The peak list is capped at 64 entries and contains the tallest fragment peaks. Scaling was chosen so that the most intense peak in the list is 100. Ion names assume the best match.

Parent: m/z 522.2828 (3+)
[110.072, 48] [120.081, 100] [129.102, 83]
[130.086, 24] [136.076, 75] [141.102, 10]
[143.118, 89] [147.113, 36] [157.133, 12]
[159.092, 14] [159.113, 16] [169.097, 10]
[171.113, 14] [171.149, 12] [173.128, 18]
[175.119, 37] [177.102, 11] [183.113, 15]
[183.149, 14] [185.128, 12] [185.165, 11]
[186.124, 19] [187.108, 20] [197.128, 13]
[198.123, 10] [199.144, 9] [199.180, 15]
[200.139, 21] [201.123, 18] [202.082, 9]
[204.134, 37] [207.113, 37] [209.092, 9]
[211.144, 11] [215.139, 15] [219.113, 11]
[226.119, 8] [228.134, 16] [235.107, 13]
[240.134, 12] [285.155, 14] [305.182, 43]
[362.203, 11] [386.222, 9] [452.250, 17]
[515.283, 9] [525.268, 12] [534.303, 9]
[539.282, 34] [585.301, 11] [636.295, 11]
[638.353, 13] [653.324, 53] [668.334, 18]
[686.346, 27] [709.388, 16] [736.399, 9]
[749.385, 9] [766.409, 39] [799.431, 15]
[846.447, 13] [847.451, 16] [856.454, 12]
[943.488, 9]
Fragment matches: 147.113 is y1 +K | 204.134 is y2 +G | 305.182 is y3 +T | 452.250 is y4 +F | 539.282 is y5 +S | 653.324 is y6 +N | 766.409 is y7 +L | 171.113 is b1 +[+57.0215]-L | 285.155 is b2 +N | 585.301 is b5 +KGD | 686.346 is b6 +T | 799.431 is b7 +I | 129.102 is y1-H2O | 130.086 is y1-NH3 | 186.124 is y2-H2O | 187.108 is y2-NH3 | 636.295 is y6-NH3 | 749.385 is y7-NH3 | 198.123 is b3-H2O++ | 668.334 is b6-H2O | 143.118 is a1 | 197.128 is int(TI-H2O) | 200.139 is int(LN-CO) | 202.082 is int(NS) | 207.113 is int(SF-CO) | 215.139 is int(TI) | 228.134 is int(LN) | 235.107 is int(SF) | 120.081 is imm(F)
Potential peptides: {"[+57.0215]-LNKGDTILNSFTGK": "moderate", "LNK[+57.0215]GDTILNSFTGK": "very low"}
Source protein: Elongation factor G (fusA, B6ENH1); Protein positions: 332-345; Taxon: Aliivibrio salmonicida; Precursor neutral mass: 1563.827 Da

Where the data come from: In terms of species, the sample is from Aliivibrio salmonicida LFI1238. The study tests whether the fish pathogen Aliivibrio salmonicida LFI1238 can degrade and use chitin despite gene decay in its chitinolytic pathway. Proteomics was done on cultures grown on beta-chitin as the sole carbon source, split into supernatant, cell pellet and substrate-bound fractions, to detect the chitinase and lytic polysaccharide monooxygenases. Sample details: strain: LFI1238; medium: minimal medium with 1% beta-chitin as sole carbon source; time: mid-exponential phase. Proteolytic enzyme: trypsin. The instrument was Q Exactive, and the fragmentation method was HCD.